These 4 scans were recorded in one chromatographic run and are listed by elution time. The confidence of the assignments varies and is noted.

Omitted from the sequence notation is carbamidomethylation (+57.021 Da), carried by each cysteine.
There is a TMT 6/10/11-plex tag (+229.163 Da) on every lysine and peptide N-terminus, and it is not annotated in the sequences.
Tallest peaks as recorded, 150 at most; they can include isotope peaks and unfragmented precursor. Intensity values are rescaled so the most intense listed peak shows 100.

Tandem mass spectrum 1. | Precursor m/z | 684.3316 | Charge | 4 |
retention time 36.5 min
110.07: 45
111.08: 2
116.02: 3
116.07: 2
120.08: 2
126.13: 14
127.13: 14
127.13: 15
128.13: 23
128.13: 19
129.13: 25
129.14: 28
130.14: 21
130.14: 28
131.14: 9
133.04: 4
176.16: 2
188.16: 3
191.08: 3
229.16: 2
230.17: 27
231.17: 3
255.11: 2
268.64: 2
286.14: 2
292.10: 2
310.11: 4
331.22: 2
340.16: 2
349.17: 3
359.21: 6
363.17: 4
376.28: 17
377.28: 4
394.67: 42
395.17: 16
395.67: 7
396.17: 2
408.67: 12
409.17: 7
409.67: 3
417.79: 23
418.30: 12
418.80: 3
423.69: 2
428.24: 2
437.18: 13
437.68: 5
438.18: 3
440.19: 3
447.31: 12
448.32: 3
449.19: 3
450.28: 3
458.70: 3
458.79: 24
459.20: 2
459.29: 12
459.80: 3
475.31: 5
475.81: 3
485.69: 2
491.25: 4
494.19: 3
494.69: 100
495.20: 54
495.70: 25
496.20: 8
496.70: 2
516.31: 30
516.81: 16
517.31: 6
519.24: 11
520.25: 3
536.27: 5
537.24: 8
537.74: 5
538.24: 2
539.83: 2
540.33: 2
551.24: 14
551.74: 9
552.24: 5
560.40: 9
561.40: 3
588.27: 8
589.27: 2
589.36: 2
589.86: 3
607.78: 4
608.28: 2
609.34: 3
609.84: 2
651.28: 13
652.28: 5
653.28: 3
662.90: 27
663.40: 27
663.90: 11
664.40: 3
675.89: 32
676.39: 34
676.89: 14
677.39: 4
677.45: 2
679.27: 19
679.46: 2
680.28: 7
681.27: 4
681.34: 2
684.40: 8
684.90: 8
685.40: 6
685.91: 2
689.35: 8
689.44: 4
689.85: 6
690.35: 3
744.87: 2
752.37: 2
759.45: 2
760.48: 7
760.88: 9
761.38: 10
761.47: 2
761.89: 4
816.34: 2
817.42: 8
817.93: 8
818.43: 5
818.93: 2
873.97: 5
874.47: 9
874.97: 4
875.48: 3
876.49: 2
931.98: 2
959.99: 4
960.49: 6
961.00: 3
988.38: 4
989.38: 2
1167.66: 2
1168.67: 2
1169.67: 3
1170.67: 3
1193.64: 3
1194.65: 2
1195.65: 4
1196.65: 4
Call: unknown
Observed mass: 2733.297 Da

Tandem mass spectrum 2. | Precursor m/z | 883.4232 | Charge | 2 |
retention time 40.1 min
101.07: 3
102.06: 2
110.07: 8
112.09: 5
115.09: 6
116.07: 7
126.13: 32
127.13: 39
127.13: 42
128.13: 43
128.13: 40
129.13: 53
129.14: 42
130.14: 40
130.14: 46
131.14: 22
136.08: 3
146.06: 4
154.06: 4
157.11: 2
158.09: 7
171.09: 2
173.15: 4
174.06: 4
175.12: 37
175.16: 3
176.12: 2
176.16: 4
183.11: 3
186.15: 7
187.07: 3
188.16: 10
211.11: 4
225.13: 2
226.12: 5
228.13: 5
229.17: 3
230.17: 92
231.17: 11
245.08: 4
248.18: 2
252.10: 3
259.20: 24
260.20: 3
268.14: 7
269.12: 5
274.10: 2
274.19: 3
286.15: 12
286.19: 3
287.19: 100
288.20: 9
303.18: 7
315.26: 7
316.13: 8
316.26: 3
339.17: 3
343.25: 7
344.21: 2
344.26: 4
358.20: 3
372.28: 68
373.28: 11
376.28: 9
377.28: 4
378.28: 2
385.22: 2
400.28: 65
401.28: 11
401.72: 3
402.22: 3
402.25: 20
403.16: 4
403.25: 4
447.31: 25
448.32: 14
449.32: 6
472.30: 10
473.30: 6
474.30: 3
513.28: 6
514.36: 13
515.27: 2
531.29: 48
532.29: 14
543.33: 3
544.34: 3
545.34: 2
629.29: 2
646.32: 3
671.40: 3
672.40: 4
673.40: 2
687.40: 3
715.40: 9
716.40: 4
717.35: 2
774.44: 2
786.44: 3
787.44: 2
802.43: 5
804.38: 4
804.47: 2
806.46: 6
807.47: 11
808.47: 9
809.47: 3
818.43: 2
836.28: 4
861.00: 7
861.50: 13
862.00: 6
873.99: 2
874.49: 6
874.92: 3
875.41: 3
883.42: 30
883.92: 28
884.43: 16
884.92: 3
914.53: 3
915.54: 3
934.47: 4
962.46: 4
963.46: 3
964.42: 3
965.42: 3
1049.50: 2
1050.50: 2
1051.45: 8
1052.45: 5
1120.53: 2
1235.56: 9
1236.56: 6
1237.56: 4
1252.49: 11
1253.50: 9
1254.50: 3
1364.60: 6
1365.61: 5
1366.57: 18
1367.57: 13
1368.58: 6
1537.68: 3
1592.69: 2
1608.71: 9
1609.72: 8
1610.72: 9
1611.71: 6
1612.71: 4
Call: GLPW[+31.9898]SCSADEVQR (strong)
Chemical formula: C71[13C]4H117N20[15N]O26S; Precursor mass error: +0.8 ppm; Backbone bonds with an ion: 11 of 12; Observed mass: 1764.832 Da
Ions assigned:
- 175.12: y1
- 303.18: y2
- 402.25: y3
- 531.29: y4
- 646.32: y5
- 717.35: y6
- 804.38: y7
- 964.42: y8
- 1051.45: y9
- 1366.57: y11
- 287.19: b1
- 400.28: b2
- 715.40: b4
- 802.43: b5
- 962.46: b6
- 1049.50: b7
- 1120.53: b8
- 1235.56: b9
- 1364.60: b10
- 157.11: y1-18
- 158.09: y1-17
- 286.15: y2-17
- 385.22: y3-17
- 513.28: y4-18
- 629.29: y5-17
- 1252.49: y10-17
- 259.20: a1
- 372.28: a2
- 687.40: a4
- 774.44: a5
- 934.47: a6
- 874.92: precursor-17^2
- 883.42: precursor^2
- 187.07: internal AD
- 228.13: internal VQ
- 245.08: internal DE
- 274.10: internal SAD
- 316.13: internal PW[+31.9898]
- 403.16: internal PW[+31.9898]S
- 101.07: immonium Q
- 102.06: immonium E
- 112.09: immonium R-17
- 230.17: cleaved tag
- 126.13: reporter
- 127.13: reporter
- 127.13: reporter
- 128.13: reporter
- 128.13: reporter
- 129.13: reporter
- 129.14: reporter
- 130.14: reporter
- 130.14: reporter
- 131.14: reporter
- 176.12: y1 M+1
- 231.17: cleaved tag M+1
- 260.20: a1 M+1
- 288.20: b1 M+1
- 373.28: a2 M+1
- 401.28: b2 M+1
- 403.25: y3 M+1
- 532.29: y4 M+1
- 716.40: b4 M+1
- 875.41: precursor-17^2 M+1
- 883.92: precursor^2 M+1
- 884.43: precursor^2 M+2
- 884.92: precursor^2 M+3
- 963.46: b6 M+1
- 965.42: y8 M+1
- 1050.50: b7 M+1
- 1052.45: y9 M+1
- 1236.56: b9 M+1
- 1237.56: b9 M+2
- 1253.50: y10-17 M+1
- 1254.50: y10-17 M+2
- 1365.61: b10 M+1
- 1367.57: y11 M+1
- 1368.58: y11 M+2

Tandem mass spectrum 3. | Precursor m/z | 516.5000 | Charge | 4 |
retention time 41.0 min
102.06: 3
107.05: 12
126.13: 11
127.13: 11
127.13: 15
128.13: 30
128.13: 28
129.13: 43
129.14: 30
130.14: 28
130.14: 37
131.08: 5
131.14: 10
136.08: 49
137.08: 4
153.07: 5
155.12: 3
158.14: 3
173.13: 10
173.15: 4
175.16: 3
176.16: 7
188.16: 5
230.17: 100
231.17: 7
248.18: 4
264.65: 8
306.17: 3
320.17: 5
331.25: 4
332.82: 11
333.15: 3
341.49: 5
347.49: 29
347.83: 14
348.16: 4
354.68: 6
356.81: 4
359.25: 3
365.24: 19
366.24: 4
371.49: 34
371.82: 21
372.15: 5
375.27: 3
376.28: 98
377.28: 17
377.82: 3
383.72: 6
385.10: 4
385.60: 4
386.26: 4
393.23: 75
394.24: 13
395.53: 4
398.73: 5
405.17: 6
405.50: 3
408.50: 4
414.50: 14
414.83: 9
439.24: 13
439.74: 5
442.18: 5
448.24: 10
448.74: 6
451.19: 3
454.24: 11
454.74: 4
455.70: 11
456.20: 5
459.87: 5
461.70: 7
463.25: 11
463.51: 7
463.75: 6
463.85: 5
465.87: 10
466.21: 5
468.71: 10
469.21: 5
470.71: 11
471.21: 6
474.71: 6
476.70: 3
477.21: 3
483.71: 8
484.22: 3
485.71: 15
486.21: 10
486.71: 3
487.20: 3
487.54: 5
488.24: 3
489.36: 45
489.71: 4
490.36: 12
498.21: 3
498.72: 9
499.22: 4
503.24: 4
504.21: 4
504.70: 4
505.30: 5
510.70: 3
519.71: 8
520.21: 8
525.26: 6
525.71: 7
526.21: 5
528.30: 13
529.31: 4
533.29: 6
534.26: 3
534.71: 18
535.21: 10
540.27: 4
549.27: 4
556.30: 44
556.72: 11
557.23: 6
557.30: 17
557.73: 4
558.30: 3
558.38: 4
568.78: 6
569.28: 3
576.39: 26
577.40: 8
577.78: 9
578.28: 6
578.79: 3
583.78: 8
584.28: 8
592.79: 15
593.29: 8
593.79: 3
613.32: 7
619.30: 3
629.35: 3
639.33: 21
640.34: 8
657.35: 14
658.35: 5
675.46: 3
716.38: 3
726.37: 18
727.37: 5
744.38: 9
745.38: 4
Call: YYTSASGDEM[+15.9949]VSLK + a calcium ion in place of two protons (+37.947 Da) (site open) (strong)
Observed mass: 2061.971 Da
Ions assigned:
- 376.28: y1
- 489.36: y2
- 576.39: y3
- 675.46: y4
- 393.23: b1
- 556.30: b2
- 657.35: b3
- 744.38: b4
- 359.25: y1-17
- 558.38: y3-18
- 639.33: b3-18
- 726.37: b4-18
- 365.24: a1
- 528.30: a2
- 629.35: a3
- 716.38: a4
- 136.08: immonium Y
- 230.17: cleaved tag
- 126.13: reporter
- 127.13: reporter
- 127.13: reporter
- 128.13: reporter
- 128.13: reporter
- 129.13: reporter
- 129.14: reporter
- 130.14: reporter
- 130.14: reporter
- 131.14: reporter
- 137.08: immonium Y M+1
- 231.17: cleaved tag M+1
- 366.24: a1 M+1
- 377.28: y1 M+1
- 394.24: b1 M+1
- 490.36: y2 M+1
- 529.31: a2 M+1
- 557.30: b2 M+1
- 558.30: b2 M+2
- 577.40: y3 M+1
- 640.34: b3-18 M+1
- 658.35: b3 M+1
- 727.37: b4-18 M+1
- 745.38: b4 M+1

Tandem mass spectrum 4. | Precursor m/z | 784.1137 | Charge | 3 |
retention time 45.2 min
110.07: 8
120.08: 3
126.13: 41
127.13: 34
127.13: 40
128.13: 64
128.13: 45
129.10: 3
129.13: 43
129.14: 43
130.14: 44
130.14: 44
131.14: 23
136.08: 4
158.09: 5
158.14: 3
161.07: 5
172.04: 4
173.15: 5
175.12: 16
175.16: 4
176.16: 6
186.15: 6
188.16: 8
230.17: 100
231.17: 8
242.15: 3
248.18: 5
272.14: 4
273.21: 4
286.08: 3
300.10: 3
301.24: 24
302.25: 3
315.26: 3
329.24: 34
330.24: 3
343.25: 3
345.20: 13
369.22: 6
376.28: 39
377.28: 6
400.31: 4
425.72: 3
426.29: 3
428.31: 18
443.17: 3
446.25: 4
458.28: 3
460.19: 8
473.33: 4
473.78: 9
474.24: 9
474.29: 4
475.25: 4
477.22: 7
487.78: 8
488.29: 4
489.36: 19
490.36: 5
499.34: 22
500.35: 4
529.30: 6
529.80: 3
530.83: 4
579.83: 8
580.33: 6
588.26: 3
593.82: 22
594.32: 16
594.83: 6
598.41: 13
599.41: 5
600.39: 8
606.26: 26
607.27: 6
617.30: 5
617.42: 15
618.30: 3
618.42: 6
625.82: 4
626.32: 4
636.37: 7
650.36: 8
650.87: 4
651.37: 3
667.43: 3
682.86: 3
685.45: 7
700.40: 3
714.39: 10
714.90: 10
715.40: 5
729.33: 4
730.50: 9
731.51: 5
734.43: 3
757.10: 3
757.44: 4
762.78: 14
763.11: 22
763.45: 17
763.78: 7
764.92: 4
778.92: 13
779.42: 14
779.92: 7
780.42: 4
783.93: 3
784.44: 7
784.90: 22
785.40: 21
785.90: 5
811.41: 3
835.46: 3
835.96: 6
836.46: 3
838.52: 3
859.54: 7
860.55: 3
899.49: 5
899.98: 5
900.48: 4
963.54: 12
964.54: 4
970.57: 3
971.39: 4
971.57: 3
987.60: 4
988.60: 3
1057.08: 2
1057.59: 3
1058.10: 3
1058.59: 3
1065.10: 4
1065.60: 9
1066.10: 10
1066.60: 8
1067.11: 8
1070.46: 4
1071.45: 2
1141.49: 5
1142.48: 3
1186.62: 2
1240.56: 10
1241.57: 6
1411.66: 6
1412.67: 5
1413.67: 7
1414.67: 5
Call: DEE[+14.0157]KM[+15.9949]ELQEIQLK (weak); or DEE[+14.0157]KM[+15.9949]EIQEIQLK (weak)
Observed mass: 2349.319 Da
Ions assigned, assuming the first:
- 376.28: y1
- 489.36: y2
- 617.42: y3
- 730.50: y4
- 859.54: y5
- 987.60: y6
- 345.20: b1
- 474.24: b2
- 617.30: b3
- 487.78: b4^2
- 625.82: b6^2
- 600.39: y3-17
- 970.57: y6-17
- 1057.59: b5-64
- 446.25: a2
- 762.78: precursor-64^3
- 230.17: cleaved tag
- 126.13: reporter
- 127.13: reporter
- 127.13: reporter
- 128.13: reporter
- 128.13: reporter
- 129.13: reporter
- 129.14: reporter
- 130.14: reporter
- 130.14: reporter
- 131.14: reporter
- 231.17: cleaved tag M+1
- 377.28: y1 M+1
- 488.29: b4^2 M+1
- 490.36: y2 M+1
- 618.30: b3 M+1
- 618.42: y3 M+1
- 626.32: b6^2 M+1
- 731.51: y4 M+1
- 763.11: precursor-64^3 M+1
- 763.45: precursor-64^3 M+2
- 763.78: precursor-64^3 M+3
- 860.55: y5 M+1
- 971.57: y6-17 M+1
- 988.60: y6 M+1
- 1058.59: b5-64 M+1

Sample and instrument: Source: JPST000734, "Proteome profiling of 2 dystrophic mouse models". The specimen is from Mus musculus. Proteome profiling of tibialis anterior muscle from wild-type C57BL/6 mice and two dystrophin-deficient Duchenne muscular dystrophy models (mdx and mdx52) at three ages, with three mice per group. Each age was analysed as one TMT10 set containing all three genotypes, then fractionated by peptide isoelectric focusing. Experimental condition: strain: C57BL/6 background; material: tibialis anterior muscle; health: mixed: healthy and Duchenne muscular dystrophy models; multiplexed genotypes: wild type, mdx, mdx52 (3 mice each); fraction: IEF fraction 39. Enzyme used for proteolysis: trypsin. MS2 spectra: HCD, acquired on Q Exactive.